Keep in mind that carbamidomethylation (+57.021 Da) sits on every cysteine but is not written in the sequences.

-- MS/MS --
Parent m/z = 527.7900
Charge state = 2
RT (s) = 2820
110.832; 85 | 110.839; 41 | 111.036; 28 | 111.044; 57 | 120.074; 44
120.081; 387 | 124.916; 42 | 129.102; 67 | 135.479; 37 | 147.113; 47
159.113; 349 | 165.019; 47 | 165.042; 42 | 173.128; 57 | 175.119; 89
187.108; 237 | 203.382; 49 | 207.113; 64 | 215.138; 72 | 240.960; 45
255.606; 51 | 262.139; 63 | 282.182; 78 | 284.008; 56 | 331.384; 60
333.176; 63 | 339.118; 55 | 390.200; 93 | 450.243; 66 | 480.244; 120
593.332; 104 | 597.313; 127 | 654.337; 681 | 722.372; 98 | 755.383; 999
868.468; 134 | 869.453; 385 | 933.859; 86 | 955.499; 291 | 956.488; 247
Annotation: y1 at 175.119 | y3 at 450.243 | y4 at 597.313 | y5 at 654.337 | y6 at 755.383 | y7 at 868.468 | y8 at 955.499 | b2 at 187.108 | b3-H2O at 282.182 | a2 at 159.113 | int. IT at 215.138 | F immonium at 120.081
Ranked matches: {"VSITGFFQR": "90%"}
Modified residues: none
Calculated monoisotopic mass: 1053.5607 Da
Error: +4.5 ppm
Backbone bonds with an ion: 7 of 8
Protein match: DNA polymerase delta subunit 3 (POLD3, Q15054)
Species: Homo sapiens
Measured neutral mass: 1053.565 Da

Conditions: Sample species: Homo sapiens. These are HCD spectra.